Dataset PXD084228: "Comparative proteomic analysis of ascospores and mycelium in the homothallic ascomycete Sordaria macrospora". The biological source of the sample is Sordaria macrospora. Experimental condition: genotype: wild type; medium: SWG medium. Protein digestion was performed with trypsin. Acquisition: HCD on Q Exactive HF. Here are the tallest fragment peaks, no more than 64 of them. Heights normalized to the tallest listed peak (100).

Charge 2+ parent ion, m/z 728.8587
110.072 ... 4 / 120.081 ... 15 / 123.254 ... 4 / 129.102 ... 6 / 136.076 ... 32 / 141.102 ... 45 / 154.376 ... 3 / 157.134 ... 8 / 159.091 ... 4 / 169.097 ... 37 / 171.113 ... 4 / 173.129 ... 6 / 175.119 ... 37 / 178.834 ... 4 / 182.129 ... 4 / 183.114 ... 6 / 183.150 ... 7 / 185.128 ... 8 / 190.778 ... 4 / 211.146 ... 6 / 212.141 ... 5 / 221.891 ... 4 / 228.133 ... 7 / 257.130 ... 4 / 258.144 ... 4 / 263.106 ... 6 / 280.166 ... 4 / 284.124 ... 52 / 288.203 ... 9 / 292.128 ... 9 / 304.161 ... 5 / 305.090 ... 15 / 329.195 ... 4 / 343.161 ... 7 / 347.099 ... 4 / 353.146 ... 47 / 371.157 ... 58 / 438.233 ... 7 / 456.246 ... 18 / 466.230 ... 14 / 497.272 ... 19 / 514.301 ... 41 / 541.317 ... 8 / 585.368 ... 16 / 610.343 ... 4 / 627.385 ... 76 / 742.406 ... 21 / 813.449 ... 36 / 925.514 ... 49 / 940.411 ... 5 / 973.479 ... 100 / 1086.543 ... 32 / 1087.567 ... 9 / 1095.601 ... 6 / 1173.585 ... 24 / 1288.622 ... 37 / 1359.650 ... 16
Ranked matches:
1) PADSIC(cam)ADLPLER - 0.99
Theoretical neutral mass: 1455.7028 Da | Cleavages seen: 11 of 12 | Protein: SAM-dependent MTase RsmB/NOP-type domain-containing protein (SMACR_01688, A0A8S9A375) | Location: 473-485 | Protein's organism: Sordaria macrospora | Neutral mass: 1455.703 Da
What each peak is:
* 973.479 = y8+
* 627.385 = y5+
* 371.157 = b4+
* 284.124 = b3+
* 353.146 = b4-H2O+
* 141.102 = a2+
* 514.301 = y4+
* 169.097 = b2+
* 1288.622 = y11+
* 175.119 = y1+
* 813.449 = y7+
* 1173.585 = y10+
* 742.406 = y6+
* 497.272 = y4-NH3+
* 1359.650 = y12+
* 466.230 = b5-H2O+
* 183.150 = int(LP-CO)
* 343.161 = a4+
* 211.146 = int(LP)
* 304.161 = y2+